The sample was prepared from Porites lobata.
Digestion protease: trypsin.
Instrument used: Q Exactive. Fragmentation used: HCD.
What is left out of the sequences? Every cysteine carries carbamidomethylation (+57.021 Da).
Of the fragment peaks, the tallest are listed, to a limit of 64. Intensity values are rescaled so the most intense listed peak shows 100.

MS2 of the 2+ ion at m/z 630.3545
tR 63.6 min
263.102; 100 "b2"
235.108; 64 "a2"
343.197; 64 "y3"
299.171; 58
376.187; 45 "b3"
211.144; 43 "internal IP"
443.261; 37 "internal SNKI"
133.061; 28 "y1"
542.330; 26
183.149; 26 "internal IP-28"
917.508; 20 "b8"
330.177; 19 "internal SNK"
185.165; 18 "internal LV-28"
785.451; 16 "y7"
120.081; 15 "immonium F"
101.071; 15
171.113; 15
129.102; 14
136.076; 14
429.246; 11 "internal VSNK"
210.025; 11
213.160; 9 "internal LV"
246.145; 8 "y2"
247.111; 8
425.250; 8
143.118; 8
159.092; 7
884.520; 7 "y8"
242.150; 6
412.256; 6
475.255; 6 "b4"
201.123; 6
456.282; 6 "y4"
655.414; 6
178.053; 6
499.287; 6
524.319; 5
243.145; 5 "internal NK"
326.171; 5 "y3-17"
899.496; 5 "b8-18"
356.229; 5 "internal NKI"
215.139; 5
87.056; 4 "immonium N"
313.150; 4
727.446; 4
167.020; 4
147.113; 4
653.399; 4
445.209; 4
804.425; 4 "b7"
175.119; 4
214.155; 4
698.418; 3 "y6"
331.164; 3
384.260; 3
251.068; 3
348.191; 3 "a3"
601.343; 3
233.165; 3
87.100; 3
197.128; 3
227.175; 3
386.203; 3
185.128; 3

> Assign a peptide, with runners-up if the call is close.
DFLVSNKIPLN 85%; alternatively DFLVSKNIPLN 15%

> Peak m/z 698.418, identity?
For m/z 698.418, the assignment is y6: the last 6 residues (NKIPLN), charge 1+.

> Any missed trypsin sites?
Number missed: 1, directly after K7.

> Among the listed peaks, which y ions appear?
y1, y2, y3, y4, y6, y7 and y8.